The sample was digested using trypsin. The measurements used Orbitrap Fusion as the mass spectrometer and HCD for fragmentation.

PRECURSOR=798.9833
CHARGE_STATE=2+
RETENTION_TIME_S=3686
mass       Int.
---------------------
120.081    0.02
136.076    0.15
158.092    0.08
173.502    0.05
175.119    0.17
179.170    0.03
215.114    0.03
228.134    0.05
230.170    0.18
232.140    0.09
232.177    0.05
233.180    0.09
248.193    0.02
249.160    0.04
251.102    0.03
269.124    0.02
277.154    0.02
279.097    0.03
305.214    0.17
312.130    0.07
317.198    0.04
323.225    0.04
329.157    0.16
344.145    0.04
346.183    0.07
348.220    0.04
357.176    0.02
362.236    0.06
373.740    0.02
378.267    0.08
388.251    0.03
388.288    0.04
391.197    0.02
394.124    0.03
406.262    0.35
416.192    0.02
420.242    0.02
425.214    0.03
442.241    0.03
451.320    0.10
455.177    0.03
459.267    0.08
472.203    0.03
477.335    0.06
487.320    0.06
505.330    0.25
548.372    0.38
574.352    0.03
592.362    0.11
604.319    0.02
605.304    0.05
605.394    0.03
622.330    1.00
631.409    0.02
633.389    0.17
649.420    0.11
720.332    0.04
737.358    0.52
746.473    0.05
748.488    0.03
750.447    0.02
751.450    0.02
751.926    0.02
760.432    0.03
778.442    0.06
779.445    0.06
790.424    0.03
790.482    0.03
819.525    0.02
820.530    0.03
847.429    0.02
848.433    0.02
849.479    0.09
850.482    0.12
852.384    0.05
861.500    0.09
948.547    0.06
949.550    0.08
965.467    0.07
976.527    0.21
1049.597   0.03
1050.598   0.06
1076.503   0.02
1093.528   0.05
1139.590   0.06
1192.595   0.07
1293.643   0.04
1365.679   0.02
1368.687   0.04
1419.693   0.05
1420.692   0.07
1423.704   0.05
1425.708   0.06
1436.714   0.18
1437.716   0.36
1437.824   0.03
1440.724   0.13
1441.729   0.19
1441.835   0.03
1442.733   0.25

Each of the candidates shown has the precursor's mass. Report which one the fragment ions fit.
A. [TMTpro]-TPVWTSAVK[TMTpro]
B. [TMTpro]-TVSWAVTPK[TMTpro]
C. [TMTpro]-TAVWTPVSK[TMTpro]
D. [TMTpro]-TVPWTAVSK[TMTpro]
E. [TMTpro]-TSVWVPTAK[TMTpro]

B, that is, [TMTpro]-TVSWAVTPK[TMTpro]. For the b and y ions, the match counts are 3 for A, 12 for B, 2 for C, 3 for D and 5 for E.

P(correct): 99%
Assigned peaks:
- 305.214: whole tag
- 378.267: a1
- 406.262: b1
- 451.320: y1
- 477.335: a2
- 487.320: b2-H2O
- 505.330: b2
- 548.372: y2
- 574.352: b3-H2O
- 592.362: b3
- 631.409: y3-H2O
- 649.420: y3
- 748.488: y4
- 750.447: a4
- 760.432: b4-H2O
- 778.442: b4
- 819.525: y5
- 849.479: b5
- 948.547: b6
- 1049.597: b7